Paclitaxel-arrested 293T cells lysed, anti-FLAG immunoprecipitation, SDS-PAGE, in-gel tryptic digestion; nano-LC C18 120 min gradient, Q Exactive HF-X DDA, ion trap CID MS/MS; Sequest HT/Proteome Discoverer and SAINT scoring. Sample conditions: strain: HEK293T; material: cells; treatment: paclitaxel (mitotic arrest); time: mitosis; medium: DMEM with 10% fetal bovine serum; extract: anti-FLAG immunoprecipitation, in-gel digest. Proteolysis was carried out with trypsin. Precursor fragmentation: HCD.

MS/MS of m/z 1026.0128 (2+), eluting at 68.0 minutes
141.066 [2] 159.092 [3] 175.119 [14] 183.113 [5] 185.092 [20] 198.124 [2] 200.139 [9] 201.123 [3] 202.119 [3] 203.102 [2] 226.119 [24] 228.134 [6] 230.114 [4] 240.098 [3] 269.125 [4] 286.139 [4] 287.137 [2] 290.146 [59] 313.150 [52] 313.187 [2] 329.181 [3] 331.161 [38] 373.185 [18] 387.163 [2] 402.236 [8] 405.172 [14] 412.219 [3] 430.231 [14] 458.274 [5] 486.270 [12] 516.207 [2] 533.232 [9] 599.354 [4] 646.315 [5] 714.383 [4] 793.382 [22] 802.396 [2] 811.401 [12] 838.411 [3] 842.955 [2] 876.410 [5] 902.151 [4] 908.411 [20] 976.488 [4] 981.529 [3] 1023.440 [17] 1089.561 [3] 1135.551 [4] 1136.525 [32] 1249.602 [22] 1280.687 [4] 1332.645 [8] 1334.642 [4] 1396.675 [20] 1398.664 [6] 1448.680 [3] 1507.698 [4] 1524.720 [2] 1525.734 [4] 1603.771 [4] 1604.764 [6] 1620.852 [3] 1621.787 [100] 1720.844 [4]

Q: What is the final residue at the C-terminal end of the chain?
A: That is arginine (R).

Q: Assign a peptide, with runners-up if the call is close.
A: TTQVPQFILDDFIQN[+0.9840]DR
Est. probability: 99%

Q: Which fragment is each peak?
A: 175.119 is y1; 185.092 is b2-H2O; 198.124 is internal PQ-CO; 200.139 is internal QV-CO; 202.119 is internal TQ-CO; 203.102 is b2; 226.119 is internal PQ; 228.134 is internal QV; 230.114 is internal TQ; 290.146 is y2; 313.150 is b3-H2O; 329.181 is internal TQV; 331.161 is b3; 373.185 is internal PQF; 387.163 is y3-H2O; 402.236 is a4; 405.172 is y3; 412.219 is b4-H2O; 430.231 is b4; 486.270 is internal PQFI; 516.207 is y4-NH3; 533.232 is y4; 599.354 is internal PQFIL; 646.315 is y5; 714.383 is internal PQFILD; 793.382 is y6; 811.401 is y13++; 908.411 is y7; 1023.440 is y8; 1136.525 is y9; 1249.602 is y10; 1396.675 is y11; 1507.698 is y12-NH3; 1524.720 is y12; 1603.771 is y13-H2O; 1604.764 is y13-NH3; 1621.787 is y13; 1720.844 is y14